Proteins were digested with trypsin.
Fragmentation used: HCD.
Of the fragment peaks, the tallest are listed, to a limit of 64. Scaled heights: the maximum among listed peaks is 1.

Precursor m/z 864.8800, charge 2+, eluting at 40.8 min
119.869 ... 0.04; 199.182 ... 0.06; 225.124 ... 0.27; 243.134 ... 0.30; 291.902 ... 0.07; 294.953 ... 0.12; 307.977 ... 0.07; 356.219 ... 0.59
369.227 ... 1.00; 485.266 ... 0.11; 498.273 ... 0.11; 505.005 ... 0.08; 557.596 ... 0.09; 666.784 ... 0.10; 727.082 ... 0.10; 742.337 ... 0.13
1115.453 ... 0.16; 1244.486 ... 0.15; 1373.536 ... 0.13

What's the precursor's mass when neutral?
In daltons, 1727.745, from (m/z − 1.00728) × 2.

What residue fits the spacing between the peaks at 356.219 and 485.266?
Peak-to-peak difference 129.047; matches glutamate (E), residue mass 129.043.

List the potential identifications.
#1 (ac)-SILEEDEEDEEPPR | secure, 99%

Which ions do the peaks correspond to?
225.124,b2-H2O
243.134,b2
356.219,b3
369.227,y3
485.266,b4
498.273,y4
742.337,y6
1115.453,y9
1244.486,y10
1373.536,y11

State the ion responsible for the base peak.
m/z 369.227 represents y3, namely the last 3 residues (PPR), charge 1+.